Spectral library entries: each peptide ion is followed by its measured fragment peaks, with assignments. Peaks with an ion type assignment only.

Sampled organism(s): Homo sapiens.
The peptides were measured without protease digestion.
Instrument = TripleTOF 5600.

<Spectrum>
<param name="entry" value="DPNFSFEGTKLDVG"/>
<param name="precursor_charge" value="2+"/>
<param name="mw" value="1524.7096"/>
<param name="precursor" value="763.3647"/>
<productMz>185.095 310.102 327.135 364.160 446.206 457.180 474.201 543.215 561.233 614.359 690.286 717.339 725.852 818.442 965.502 1034.511 1052.544 1199.603 1236.632 1313.652 1333.625 1351.635</productMz>
<abundance>34 30 75 33 49 25 44 39 23 35 32 30 48 55 45 23 100 48 49 29 40 65</abundance>
<label>"a2" "b3-NH3" "b3" "internal SFE" "a4" "b4-NH3" "b4" "b5-H2O" "b5" "y6-H2O" "b6-H2O" "b13-NH3++" "b13++" "y8" "y9" "y10-H2O" "y10" "y11" "b11" "y12" "b12-H2O" "b12"</label>
</Spectrum>
Certainty: confident

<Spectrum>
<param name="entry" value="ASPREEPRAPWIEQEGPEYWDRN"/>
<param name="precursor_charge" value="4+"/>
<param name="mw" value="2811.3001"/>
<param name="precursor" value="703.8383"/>
<productMz>136.075 227.104 271.154 289.158 404.188 490.220 590.273 639.333 670.310 695.861 736.324 753.331 824.411 864.355 882.367 888.932 917.416 979.426 1019.433 1036.448 1165.515 1249.647 1277.628 1362.732 1390.746 1519.748 1619.838 1647.841 1748.858 1776.892 1815.906 1816.903 2060.025</productMz>
<abundance>38 17 17 18 29 37 68 56 23 51 19 75 25 19 18 22 18 41 16 68 21 35 42 63 97 63 24 36 27 100 23 24 40</abundance>
<label>"immonium Y" "internal EP" "y2-H2O" "y2" "y3" "y7++" "y4" "b11++" "b6" "b12++" "y5-NH3" "y5" "b14++" "y6-H2O" "y6" "b15++" "b16++" "y7" "y8-NH3" "y8" "y9" "a11" "b11" "a12" "b12" "b13" "a14" "b14" "a15" "b15" "b16-H2O" "b16-NH3" "b18"</label>
</Spectrum>
Certainty: confident